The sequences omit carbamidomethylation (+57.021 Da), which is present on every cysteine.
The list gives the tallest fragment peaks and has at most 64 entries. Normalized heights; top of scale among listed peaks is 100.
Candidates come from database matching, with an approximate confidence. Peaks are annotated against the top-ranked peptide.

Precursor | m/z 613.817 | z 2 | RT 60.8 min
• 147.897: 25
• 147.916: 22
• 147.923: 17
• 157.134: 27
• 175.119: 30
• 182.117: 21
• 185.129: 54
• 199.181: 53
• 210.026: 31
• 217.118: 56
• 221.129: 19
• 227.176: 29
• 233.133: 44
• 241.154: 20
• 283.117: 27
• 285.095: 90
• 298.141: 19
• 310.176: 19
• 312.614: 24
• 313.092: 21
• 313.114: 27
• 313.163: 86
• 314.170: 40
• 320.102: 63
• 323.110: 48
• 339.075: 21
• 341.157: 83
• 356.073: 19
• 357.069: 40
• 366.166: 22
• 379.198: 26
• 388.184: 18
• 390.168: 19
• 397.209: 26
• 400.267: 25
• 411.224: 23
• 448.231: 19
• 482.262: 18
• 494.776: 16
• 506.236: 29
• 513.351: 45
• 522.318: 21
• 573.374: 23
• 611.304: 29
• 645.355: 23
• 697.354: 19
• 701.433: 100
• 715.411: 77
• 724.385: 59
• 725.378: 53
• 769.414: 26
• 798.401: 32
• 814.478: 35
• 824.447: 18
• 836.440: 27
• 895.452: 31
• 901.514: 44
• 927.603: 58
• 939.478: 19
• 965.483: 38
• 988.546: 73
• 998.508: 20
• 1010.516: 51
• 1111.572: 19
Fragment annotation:
- 217.118: y(2)
- 185.129: b(2)
- 314.170: b(3)
- 411.224: b(4)
- 482.262: b(5)
- 611.304: b(6)
- 724.385: b(7)
- 939.478: b(9)
- 1010.516: b(10)
- 1111.572: b(11)
- 798.401: y(8)-H2O
- 895.452: y(9)-H2O
- 157.134: a(2)
- 298.141: internal AEP
- 388.184: internal SQAT
Sequence: LAEPAELSQATP
Match confidence: 99%
Explained intensity: 22%
Backbone bonds with an ion: 9 of 11
Source protein: ATP-dependent Clp protease, ATP-binding subunit (clpC, A0A916NU19)
Residues: 813-824
Organism: Dehalococcoides mccartyi
Measured neutral mass: 1225.619 Da
Residues the ladder does not order: L1-A2, S8-Q9

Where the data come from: Organism of origin: Dehalococcoides mccartyi CBDB1. Experimental condition: strain: CBDB1; material: cells; medium: carbonate-buffered synthetic medium with acetate, hydrogen and 1,2,3-trichlorobenzene. Proteins were subjected to digestion with trypsin.